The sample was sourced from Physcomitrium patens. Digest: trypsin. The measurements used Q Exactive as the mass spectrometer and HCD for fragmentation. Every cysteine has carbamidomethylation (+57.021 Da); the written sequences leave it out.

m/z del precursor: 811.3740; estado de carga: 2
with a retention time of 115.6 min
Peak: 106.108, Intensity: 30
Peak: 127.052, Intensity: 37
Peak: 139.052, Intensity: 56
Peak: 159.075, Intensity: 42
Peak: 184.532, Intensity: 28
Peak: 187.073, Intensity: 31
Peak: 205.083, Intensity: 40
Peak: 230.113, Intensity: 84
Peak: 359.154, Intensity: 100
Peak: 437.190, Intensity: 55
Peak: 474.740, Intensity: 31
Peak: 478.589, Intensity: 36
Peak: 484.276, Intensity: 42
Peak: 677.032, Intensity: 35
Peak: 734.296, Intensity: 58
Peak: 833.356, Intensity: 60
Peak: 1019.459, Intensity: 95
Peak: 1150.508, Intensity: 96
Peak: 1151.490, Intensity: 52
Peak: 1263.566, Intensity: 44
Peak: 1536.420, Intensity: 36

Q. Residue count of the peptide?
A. Residue count: 15.

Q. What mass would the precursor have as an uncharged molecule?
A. 1620.733 Da, found by subtracting 1.00728 from the m/z and multiplying the difference by 2.

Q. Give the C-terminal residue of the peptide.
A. It is lysine (K).

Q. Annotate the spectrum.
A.
159.075,b2
230.113,b3
359.154,b4
734.296,y6
833.356,y7
1019.459,y9
1150.508,y10
1263.566,y11

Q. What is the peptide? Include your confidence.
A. TGAEIMSVVNDDENK (prob. 99%)

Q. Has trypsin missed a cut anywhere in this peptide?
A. The peptide contains none.

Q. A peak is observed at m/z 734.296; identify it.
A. Assignment for m/z 734.296: y6, i.e. the last 6 residues (NDDENK), charge 1+.